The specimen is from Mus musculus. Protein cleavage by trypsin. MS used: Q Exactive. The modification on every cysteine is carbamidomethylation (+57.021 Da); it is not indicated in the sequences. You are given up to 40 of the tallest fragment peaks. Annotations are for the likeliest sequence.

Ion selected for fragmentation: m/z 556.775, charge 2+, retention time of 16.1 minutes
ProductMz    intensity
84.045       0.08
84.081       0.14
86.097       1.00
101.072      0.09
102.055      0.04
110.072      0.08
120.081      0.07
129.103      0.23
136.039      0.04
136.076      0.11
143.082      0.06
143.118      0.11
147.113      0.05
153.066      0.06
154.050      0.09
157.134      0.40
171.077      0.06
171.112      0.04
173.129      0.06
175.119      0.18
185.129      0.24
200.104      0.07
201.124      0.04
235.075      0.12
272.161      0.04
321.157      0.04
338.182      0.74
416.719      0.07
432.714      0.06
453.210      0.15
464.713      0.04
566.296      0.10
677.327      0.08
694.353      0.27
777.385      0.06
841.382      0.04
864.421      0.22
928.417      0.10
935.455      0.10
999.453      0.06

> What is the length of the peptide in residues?
9 residues long.

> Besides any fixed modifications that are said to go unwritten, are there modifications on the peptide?
Yes, oxidation on M4.

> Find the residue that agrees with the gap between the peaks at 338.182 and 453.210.
The gap amounts to 115.028; the matching residue is aspartate (D) at residue mass 115.027.

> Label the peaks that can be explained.
84.045 -> imm. Q-NH3, 86.097 -> imm. L/I, 101.072 -> imm. Q, 136.076 -> imm. Y, 157.134 -> a2, 175.119 -> y1, 185.129 -> b2, 235.075 -> internal-SM[Oxidation], 272.161 -> b3, 321.157 -> y2-NH3, 338.182 -> y2, 432.714 -> y7-CH4SO^2+, 453.210 -> y3, 464.713 -> y7^2+, 566.296 -> y4, 677.327 -> y5-NH3, 694.353 -> y5, 777.385 -> y6-CH4SO, 841.382 -> y6, 864.421 -> y7-CH4SO, 928.417 -> y7, 935.455 -> y8-CH4SO, 999.453 -> y8

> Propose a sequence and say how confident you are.
LASM[Oxidation]QLDYR, very high, 99%

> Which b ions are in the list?
b2 and b3.

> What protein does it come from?
Cation-independent mannose-6-phosphate receptor (Igf2r, Q07113), residues 1862 to 1870.

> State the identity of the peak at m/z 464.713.
m/z 464.713 is y7^2+: the last 7 residues (SMQLDYR), charge 2+.